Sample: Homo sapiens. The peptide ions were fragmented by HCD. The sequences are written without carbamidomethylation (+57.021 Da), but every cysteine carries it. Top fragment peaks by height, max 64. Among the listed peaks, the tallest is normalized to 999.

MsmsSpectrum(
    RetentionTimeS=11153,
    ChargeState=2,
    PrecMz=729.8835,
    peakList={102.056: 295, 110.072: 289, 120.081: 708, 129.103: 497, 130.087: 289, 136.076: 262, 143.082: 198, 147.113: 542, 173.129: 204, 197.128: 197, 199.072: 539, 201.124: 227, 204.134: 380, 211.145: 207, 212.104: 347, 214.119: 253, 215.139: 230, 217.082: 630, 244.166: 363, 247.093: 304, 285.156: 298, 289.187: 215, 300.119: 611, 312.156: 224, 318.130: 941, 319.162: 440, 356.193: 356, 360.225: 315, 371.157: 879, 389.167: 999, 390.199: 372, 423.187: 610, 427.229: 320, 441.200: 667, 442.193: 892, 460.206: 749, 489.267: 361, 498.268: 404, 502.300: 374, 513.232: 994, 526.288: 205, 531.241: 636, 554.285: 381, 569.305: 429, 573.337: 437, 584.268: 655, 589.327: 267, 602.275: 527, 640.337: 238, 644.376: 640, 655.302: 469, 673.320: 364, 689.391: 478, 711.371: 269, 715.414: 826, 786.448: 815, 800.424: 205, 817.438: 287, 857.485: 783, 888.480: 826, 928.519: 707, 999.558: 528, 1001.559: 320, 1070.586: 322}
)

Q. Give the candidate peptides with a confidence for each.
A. AETGTAAAAAAAAAAAAK [99%]

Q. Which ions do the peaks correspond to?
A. 389.167 is int. ETGT, 513.232 is b6-H2O, 442.193 is b5-H2O, 715.414 is y9, 786.448 is y10, 857.485 is y11, 460.206 is b5, 928.519 is y12, 584.268 is b7-H2O, 644.376 is y8, 531.241 is b6, 147.113 is y1, 999.558 is y13, 602.275 is b7, 129.103 is y1-H2O, 655.302 is b8-H2O, 573.337 is y7, 502.300 is y6, 673.320 is b8, 360.225 is y4, 285.156 is int. AAAA, 102.056 is immonium E, 130.087 is y1-NH3, 214.119 is int. AAA, 201.124 is y2-NH3, 289.187 is y3, 143.082 is int. AA

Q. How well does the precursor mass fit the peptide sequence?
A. The computed m/z is 729.8810; the error is therefore +3.4 ppm.

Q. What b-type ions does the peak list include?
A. b5, b6, b7 and b8.